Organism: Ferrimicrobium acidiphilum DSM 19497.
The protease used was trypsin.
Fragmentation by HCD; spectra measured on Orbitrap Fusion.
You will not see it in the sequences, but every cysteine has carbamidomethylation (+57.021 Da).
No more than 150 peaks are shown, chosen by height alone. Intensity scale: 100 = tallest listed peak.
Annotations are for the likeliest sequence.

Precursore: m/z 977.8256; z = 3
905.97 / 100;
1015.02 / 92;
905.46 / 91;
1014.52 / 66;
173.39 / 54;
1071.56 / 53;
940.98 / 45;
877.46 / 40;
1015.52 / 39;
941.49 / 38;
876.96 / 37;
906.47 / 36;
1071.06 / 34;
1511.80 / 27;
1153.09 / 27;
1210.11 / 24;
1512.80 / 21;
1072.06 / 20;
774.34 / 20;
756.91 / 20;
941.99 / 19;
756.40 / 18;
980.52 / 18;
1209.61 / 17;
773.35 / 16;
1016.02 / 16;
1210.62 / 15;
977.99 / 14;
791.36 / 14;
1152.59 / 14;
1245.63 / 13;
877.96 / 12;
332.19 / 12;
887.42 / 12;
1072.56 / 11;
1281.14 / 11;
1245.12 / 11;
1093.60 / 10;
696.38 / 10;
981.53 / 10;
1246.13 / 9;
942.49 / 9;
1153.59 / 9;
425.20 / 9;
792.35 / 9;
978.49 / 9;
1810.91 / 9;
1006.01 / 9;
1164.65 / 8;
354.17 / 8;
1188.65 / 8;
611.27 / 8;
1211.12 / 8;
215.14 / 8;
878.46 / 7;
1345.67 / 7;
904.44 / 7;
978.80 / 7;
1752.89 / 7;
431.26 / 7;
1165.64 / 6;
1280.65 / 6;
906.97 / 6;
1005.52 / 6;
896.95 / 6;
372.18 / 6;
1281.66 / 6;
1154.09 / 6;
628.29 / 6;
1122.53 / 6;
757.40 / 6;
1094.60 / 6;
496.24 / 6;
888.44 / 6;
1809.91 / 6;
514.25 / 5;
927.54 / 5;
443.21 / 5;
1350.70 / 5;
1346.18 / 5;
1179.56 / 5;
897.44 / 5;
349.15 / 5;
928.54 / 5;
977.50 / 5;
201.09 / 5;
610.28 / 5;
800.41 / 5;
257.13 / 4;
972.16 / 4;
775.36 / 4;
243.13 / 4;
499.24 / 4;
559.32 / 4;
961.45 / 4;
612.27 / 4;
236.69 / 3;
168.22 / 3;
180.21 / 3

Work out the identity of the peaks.
332.19 [y4]; 431.26 [y5]; 559.32 [y6]; 696.38 [y7]; 980.52 [y10]; 1093.60 [y11]; 1164.65 [y12]; 1511.80 [y15]; 756.40 [y15²⁺]; 1752.89 [y18]; 876.96 [y18²⁺]; 1809.91 [y19]; 905.46 [y19²⁺]; 940.98 [y20²⁺]; 1014.52 [y21²⁺]; 1071.06 [y22²⁺]; 1152.59 [y23²⁺]; 1209.61 [y24²⁺]; 1245.12 [y25²⁺]; 1280.65 [y26²⁺]; 243.13 [b2]; 372.18 [b3]; 443.21 [b4]; 514.25 [b5]; 628.29 [b6]; 791.36 [b7]; 904.44 [b8]; 1122.53 [b10]; 1179.56 [b11]; 896.95 [y19-NH3²⁺]; 1005.52 [y21-H2O²⁺]; 1006.01 [y21-NH3²⁺]; 354.17 [b3-H2O]; 425.20 [b4-H2O]; 496.24 [b5-H2O]; 610.28 [b6-H2O]; 611.27 [b6-NH3]; 773.35 [b7-H2O]; 774.34 [b7-NH3]; 887.42 [b8-NH3]; 215.14 [a2]; 972.16 [precursor-NH3³⁺]; 201.09 [EA internal]; 257.13 [AAN internal]; 612.27 [b6-NH3 isotope]; 756.91 [y15²⁺ isotope]; 757.40 [y15²⁺ 2nd isotope]; 877.46 [y18²⁺ isotope]; 877.96 [y18²⁺ 2nd isotope]; 878.46 [y18²⁺ 3rd isotope]; 905.97 [y19²⁺ isotope]; 906.47 [y19²⁺ 2nd isotope]; 906.97 [y19²⁺ 3rd isotope]; 941.49 [y20²⁺ isotope]; 941.99 [y20²⁺ 2nd isotope]; 942.49 [y20²⁺ 3rd isotope]; 981.53 [y10 isotope]; 1015.02 [y21²⁺ isotope]; 1015.52 [y21²⁺ 2nd isotope]; 1016.02 [y21²⁺ 3rd isotope]; 1071.56 [y22²⁺ isotope]; 1072.06 [y22²⁺ 2nd isotope]; 1072.56 [y22²⁺ 3rd isotope]; 1094.60 [y11 isotope]; 1153.09 [y23²⁺ isotope]; 1153.59 [y23²⁺ 2nd isotope]; 1154.09 [y23²⁺ 3rd isotope]; 1165.64 [y12 isotope]; 1210.11 [y24²⁺ isotope]; 1210.62 [y24²⁺ 2nd isotope]; 1211.12 [y24²⁺ 3rd isotope]; 1245.63 [y25²⁺ isotope]; 1246.13 [y25²⁺ 2nd isotope]; 1281.14 [y26²⁺ isotope]; 1512.80 [y15 isotope]; 1810.91 [y19 isotope]

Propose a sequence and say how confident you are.
ELEAANYIFAGPGSPSYALGNLHQVGAGK
Assignment confidence: 99%

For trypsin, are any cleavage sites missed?
Zero missed sites.

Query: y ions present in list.
y4, y5, y6, y7, y10, y11, y12, y15, y18, y19, y20, y21, y22, y23, y24, y25 and y26.

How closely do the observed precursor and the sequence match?
We calculate m/z 977.8260, so the error is -0.4 ppm.